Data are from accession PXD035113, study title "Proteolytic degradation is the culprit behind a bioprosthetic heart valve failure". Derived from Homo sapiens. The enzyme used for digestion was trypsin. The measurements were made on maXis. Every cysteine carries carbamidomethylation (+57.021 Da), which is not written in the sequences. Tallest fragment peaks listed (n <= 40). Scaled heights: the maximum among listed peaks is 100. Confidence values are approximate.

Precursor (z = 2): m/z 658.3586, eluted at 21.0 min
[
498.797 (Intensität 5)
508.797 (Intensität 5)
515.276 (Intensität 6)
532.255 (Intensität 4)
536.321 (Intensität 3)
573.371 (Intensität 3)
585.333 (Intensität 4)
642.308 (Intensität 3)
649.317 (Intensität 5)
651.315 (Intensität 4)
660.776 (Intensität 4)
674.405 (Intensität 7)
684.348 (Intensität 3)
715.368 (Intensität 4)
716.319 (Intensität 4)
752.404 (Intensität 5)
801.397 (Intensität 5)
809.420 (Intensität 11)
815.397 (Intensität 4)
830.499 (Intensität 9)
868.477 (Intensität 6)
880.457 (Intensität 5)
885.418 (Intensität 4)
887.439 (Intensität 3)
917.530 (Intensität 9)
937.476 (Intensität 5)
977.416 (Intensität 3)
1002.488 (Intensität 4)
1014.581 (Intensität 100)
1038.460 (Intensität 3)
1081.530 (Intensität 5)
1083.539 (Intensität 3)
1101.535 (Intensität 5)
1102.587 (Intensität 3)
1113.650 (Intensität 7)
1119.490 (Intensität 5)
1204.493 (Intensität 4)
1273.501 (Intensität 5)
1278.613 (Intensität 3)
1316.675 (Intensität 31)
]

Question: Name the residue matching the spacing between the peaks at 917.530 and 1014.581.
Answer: Here the gap is 97.051, a match for proline (P) with its residue mass of 97.053.

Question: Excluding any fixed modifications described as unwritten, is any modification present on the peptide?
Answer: No, there is none to report.

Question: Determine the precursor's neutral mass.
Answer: Neutral mass = 2 × (m/z − 1.00728) = 1314.703 Da.

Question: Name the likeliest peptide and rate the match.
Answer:
1) SDVPSGVTEVVVK, probability 99%

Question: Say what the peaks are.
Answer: 674.405: y6; 830.499: y8; 917.530: y9; 1014.581: y10; 1113.650: y11; 642.308: b7